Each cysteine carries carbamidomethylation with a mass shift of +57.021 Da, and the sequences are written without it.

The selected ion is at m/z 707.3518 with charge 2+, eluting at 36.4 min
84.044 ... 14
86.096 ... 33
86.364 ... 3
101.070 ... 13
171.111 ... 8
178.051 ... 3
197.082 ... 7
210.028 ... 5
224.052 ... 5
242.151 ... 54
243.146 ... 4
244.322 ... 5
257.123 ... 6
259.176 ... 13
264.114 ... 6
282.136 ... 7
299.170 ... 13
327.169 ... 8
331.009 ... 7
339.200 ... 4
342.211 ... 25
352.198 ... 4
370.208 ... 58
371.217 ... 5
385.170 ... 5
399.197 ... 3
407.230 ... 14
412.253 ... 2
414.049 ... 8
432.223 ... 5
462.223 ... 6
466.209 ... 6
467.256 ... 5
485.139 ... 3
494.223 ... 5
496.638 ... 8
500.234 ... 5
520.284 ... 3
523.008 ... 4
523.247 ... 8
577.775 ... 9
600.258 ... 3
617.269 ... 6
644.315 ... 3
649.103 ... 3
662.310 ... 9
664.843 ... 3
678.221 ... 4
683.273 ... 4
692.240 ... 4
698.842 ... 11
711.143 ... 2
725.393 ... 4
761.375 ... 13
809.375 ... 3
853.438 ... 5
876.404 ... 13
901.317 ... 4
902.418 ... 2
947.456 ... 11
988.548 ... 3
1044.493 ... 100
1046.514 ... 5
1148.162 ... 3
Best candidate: AGLQPADVTEQER 0.99
Mods: none
Molecular formula: C58H96N18O23
Theoretical neutral mass: 1412.6896 Da
Bond coverage: 8 of 12
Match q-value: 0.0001
From protein: Sulfatase (yidJ, I3R1T9)
Order taken from the database: A1-L3, Q11-R13
Ion assignments: {"y9": 1044.49, "b4": 370.21, "b3": 242.15, "imm(L/I)": 86.10, "a4": 342.21, "imm(E-H2O)": 84.04, "y6": 761.38, "y7": 876.40, "a2": 101.07, "int GLQ": 299.17, "y8": 947.46, "precursor-NH3²⁺": 698.84, "y5": 662.31, "y10-H2O²⁺": 577.78, "int GL": 171.11, "b5": 467.26, "y3": 432.22, "b9": 853.44, "b4-H2O": 352.20, "int LQP": 339.20, "b6-H2O": 520.28}

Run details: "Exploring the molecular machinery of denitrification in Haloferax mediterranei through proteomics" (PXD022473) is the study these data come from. Species of origin: Haloferax mediterranei ATCC 33500. Enzymatic digestion was performed using trypsin. Precursor fragmentation: CID.